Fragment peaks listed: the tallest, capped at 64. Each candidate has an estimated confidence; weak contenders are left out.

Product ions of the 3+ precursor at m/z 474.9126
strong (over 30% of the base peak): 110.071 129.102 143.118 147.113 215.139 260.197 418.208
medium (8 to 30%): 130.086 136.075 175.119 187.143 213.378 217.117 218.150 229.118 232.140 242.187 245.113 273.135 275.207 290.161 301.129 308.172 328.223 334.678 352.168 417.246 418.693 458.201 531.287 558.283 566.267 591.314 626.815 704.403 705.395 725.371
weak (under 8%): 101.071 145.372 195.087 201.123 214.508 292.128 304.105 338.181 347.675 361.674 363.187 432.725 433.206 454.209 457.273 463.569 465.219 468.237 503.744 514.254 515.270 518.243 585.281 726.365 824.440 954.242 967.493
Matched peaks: {"147.113": "y1", "218.150": "y2", "417.246": "y4", "531.287": "y5", "334.678": "y6^2+", "725.371": "y7", "363.187": "y7^2+", "824.440": "y8", "558.283": "y10^2+", "626.815": "y11^2+", "418.208": "y11^3+", "308.172": "b3", "503.744": "b9^2+", "129.102": "y1-18", "130.086": "y1-17", "201.123": "y2-17", "468.237": "y9-17^2+", "290.161": "b3-18", "143.118": "a2", "101.071": "immonium Q", "110.071": "immonium H", "136.075": "immonium Y"}
Leading candidate: GIHYQVGHNAQAK
How sure: 99%
Could also be: none close
Elemental formula: C62H95N21O18; Precursor error: -0.3 ppm; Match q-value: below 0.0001; Residues the ladder does not order: G1-I2, Y4-Q5, A10-Q11

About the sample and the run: Origin (species): Maribacter sp. MAR_2009_72. Conditions of this sample: strain: MAR_2009_72 (DSM 29384); material: cells; medium: HaHa_100V with 0.3 g/L casamino acids; treatment: galactose; dose: 2 g/L; time: harvest at OD600 0.25. Protease used: trypsin. Peptides were fragmented with HCD and the spectra were recorded on Q Exactive HF.